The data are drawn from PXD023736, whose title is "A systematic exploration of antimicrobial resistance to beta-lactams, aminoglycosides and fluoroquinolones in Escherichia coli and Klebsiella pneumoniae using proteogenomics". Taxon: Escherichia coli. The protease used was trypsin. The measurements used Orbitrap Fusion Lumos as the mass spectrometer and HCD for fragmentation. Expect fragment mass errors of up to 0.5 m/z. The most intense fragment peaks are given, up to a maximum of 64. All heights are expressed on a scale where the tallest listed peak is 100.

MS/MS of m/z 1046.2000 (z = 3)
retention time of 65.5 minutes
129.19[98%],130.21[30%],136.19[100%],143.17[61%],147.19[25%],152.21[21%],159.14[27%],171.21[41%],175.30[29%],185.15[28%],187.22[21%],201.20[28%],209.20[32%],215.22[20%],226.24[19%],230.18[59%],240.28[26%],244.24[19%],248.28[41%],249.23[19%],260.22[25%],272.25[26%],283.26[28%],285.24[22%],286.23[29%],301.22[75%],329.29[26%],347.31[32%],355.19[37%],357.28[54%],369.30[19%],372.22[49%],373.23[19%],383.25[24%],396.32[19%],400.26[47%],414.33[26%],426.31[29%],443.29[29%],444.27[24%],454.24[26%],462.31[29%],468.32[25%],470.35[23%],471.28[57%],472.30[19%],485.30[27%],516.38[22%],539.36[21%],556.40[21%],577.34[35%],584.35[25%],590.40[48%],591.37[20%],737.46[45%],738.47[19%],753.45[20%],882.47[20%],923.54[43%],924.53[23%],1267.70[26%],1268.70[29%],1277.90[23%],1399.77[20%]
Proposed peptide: AVNDAIAEMQKDGTLQALSEKWFGADVTK
Confidence: 0.90
Alternatives: none found
Mods: none
Molecular formula: C137H218N36O46S
Mass error: +7.5 ppm
Matched intensity: 50%
Observed mass: 3135.578 Da
Residues whose order the peaks leave open: A1-V2, A7-L18, S19-K21, G24-A25
Marked peaks: {"147.19": "y1", "248.28": "y2", "347.31": "y3", "462.31": "y4", "590.40": "y6", "737.46": "y7", "369.30": "y7^2", "923.54": "y8", "1267.70": "y11", "171.21": "b2", "285.24": "b3", "400.26": "b4", "471.28": "b5", "584.35": "b6", "129.19": "y1-18", "230.18": "y2-18", "329.29": "y3-18", "516.38": "y5-17", "383.25": "b4-17", "454.24": "b5-17", "143.17": "a2", "372.22": "a4", "443.29": "a5", "556.40": "a6", "159.14": "imm(W)", "472.30": "b5 iso1", "591.37": "y6 iso1", "738.47": "y7 iso1", "924.53": "y8 iso1"}